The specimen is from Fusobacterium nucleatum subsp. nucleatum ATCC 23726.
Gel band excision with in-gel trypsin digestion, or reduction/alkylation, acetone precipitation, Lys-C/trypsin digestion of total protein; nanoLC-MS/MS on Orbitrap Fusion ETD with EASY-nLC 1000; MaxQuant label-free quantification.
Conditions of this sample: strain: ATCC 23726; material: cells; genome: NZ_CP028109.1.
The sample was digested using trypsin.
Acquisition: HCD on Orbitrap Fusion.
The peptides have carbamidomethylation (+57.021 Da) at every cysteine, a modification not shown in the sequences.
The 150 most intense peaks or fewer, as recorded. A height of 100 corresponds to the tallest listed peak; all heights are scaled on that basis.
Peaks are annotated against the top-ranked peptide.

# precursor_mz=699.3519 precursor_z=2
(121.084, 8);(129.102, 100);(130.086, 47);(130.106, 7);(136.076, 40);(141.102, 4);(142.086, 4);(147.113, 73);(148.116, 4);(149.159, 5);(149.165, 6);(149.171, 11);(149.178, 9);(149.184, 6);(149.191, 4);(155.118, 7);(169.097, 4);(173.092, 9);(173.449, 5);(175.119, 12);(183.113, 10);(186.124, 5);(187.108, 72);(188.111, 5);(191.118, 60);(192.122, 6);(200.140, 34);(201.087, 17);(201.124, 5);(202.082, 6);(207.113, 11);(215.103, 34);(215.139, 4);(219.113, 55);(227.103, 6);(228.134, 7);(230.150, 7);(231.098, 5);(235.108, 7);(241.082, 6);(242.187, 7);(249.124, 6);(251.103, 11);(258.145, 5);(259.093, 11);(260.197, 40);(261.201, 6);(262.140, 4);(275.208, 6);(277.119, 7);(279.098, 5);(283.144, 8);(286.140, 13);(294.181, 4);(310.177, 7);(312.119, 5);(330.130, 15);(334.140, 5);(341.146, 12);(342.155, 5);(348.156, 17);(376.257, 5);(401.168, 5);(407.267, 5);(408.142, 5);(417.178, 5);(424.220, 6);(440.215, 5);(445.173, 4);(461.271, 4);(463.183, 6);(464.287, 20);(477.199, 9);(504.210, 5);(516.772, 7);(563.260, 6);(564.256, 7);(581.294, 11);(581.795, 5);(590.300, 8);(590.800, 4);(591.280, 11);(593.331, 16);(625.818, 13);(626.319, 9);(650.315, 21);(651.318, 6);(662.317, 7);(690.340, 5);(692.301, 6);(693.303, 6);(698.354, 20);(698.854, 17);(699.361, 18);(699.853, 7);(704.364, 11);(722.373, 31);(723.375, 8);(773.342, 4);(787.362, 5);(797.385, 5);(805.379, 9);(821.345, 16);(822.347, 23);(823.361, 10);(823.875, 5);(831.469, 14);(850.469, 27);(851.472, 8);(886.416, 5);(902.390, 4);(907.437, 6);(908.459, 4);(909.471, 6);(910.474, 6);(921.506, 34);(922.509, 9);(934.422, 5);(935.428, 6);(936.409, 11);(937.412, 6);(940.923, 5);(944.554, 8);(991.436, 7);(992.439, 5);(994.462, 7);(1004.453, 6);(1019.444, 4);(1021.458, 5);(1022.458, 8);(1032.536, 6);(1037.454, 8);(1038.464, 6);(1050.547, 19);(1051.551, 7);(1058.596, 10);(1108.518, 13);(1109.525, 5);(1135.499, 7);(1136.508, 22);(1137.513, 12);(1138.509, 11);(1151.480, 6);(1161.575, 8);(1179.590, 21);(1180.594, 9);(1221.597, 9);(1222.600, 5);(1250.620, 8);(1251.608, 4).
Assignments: [(129.102, "y1-H2O"), (130.086, "y1-NH3"), (130.106, "y1-H2O 13C"), (147.113, "y1"), (148.116, "y1 13C"), (191.118, "a2"), (192.122, "a2 13C"), (219.113, "b2"), (242.187, "y2-H2O"), (260.197, "y2"), (261.201, "y2 13C"), (312.119, "int. AEE-H2O"), (330.130, "int. AEE"), (334.140, "int. EGF"), (348.156, "b3"), (401.168, "int. AEEA"), (407.267, "y3"), (463.183, "int. EEGF"), (464.287, "y4"), (477.199, "b4"), (516.772, "y9-H2O++"), (581.294, "y10-H2O++"), (581.795, "y10-H2O++ 13C"), (590.300, "y10++"), (590.800, "y10++ 13C"), (593.331, "y5"), (625.818, "y11++"), (626.319, "y11++ 13C"), (690.340, "precursor-H2O++"), (704.364, "y6-H2O"), (722.373, "y6"), (723.375, "y6 13C"), (787.362, "b7-H2O"), (805.379, "b7"), (850.469, "y7"), (851.472, "y7 13C"), (921.506, "y8"), (922.509, "y8 13C"), (934.422, "b8"), (991.436, "b9"), (992.439, "b9 13C"), (1032.536, "y9-H2O"), (1050.547, "y9"), (1051.551, "y9 13C"), (1161.575, "y10-H2O"), (1179.590, "y10"), (1180.594, "y10 13C"), (1250.620, "y11")]
Peptide matches:
* FAEEAKEEGFLK | 0.99
Modifications: none
Chemical formula: C64H96N14O21
Mass error: +1.3 ppm
Intensity explained: 46%
Neutral mass: 1396.689 Da
Stretches of unproven order: none